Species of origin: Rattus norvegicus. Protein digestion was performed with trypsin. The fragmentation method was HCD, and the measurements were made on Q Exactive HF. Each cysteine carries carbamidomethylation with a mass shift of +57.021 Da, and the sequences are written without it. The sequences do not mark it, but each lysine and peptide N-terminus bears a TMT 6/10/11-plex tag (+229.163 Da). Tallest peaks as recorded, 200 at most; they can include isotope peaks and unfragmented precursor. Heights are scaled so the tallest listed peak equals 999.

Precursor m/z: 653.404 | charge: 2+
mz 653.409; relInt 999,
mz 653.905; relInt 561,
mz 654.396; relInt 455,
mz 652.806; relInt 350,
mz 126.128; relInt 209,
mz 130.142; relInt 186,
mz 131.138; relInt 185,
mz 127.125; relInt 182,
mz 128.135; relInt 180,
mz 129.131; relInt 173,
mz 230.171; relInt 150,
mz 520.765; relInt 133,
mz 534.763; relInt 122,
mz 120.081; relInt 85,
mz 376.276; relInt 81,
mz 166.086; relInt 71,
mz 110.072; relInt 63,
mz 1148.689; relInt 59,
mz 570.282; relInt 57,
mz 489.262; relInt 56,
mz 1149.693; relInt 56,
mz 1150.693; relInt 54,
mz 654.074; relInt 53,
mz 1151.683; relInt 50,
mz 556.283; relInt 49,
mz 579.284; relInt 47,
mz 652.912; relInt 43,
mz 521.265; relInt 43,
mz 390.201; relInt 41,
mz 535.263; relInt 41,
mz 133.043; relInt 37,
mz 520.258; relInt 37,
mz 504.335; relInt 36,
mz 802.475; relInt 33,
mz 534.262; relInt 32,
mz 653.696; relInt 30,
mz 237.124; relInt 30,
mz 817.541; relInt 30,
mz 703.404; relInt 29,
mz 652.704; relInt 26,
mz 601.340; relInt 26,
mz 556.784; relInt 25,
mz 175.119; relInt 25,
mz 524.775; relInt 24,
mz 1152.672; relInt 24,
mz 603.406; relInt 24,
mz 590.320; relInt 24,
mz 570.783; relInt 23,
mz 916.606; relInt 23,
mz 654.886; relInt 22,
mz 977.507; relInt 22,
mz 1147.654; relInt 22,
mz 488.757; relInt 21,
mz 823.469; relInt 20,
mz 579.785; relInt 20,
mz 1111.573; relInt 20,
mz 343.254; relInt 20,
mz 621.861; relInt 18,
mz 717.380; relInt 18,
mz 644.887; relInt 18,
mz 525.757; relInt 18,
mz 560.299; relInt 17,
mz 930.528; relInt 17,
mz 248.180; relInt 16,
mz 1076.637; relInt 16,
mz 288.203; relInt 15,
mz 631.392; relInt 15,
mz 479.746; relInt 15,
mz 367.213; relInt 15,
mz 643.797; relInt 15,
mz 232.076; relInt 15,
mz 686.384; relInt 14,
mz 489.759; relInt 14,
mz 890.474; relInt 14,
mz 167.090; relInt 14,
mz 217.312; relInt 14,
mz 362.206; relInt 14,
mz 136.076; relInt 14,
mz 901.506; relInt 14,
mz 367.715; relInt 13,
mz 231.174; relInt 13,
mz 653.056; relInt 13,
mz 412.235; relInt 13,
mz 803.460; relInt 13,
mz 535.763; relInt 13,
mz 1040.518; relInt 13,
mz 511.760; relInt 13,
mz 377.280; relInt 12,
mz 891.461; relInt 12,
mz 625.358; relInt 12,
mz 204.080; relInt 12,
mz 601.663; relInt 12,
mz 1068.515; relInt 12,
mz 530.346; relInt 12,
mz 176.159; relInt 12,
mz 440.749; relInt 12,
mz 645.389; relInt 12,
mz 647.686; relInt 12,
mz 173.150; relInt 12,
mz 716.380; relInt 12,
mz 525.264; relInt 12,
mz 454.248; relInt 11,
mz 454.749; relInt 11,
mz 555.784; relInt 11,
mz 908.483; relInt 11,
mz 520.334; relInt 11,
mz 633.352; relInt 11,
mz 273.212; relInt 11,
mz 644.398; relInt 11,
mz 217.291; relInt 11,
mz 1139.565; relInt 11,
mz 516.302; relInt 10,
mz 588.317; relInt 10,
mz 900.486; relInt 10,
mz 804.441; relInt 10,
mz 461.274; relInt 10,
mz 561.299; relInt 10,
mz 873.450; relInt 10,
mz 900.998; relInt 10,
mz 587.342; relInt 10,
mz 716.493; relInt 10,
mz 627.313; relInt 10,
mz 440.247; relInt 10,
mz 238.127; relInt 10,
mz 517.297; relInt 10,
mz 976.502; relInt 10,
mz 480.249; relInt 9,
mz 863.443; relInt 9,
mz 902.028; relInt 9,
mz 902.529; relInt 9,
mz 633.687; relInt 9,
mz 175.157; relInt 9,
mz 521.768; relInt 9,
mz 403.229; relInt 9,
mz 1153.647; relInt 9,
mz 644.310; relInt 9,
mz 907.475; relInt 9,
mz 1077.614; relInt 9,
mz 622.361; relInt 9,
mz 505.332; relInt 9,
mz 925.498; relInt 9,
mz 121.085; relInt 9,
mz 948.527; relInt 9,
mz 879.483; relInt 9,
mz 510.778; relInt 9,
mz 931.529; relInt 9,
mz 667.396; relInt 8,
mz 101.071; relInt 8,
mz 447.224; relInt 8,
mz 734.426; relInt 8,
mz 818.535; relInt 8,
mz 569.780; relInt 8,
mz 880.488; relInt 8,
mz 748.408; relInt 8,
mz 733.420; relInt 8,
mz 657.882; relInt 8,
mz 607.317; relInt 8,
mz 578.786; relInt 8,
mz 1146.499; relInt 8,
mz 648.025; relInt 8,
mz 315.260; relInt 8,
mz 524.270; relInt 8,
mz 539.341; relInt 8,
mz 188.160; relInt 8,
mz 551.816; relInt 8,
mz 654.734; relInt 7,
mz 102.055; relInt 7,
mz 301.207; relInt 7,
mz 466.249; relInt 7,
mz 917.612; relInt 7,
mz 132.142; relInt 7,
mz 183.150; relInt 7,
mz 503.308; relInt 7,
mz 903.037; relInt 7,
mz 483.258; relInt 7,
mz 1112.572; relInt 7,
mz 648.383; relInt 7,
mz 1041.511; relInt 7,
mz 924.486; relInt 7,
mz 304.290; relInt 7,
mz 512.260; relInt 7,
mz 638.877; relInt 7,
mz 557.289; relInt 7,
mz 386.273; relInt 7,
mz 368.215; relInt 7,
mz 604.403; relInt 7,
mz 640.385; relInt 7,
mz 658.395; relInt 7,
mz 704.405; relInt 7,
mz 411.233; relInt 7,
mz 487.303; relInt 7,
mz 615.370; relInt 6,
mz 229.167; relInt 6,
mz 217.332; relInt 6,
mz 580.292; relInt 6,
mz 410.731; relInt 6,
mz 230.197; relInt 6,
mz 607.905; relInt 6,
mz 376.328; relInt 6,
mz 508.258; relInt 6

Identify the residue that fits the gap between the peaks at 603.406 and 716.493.
The peaks are 113.087 apart, matching leucine or isoleucine (L/I) with residue mass 113.084.

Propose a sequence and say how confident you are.
CVTLVQK 99%

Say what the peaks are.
{"376.276": "y1", "504.335": "y2", "603.406": "y3", "716.493": "y4", "817.541": "y5", "916.606": "y6", "390.201": "b1", "489.262": "b2", "590.320": "b3", "703.404": "b4", "802.475": "b5", "930.528": "b6", "487.303": "y2-NH3", "362.206": "a1", "461.274": "a2", "644.398": "prec-H2O²⁺", "644.887": "prec-NH3²⁺", "653.409": "prec²⁺", "101.071": "imm. Q", "133.043": "imm. C(cam)", "230.171": "intact tag", "126.128": "reporter", "127.125": "reporter", "128.135": "reporter", "129.131": "reporter", "130.142": "reporter", "131.138": "reporter", "132.142": "reporter 13C", "231.174": "intact tag 13C", "377.280": "y1 13C", "645.389": "prec-NH3²⁺ 13C", "653.905": "prec²⁺ 13C", "704.405": "b4 13C", "917.612": "y6 13C", "931.529": "b6 13C"}

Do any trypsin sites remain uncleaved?
None.

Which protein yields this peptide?
Transportin 2 (Tnpo2, D3ZER6), residues 609 to 615.

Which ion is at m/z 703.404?
m/z 703.404 represents b4, namely the first 4 residues (CVTL), charge 1+.

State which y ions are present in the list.
y1, y2, y3, y4, y5 and y6.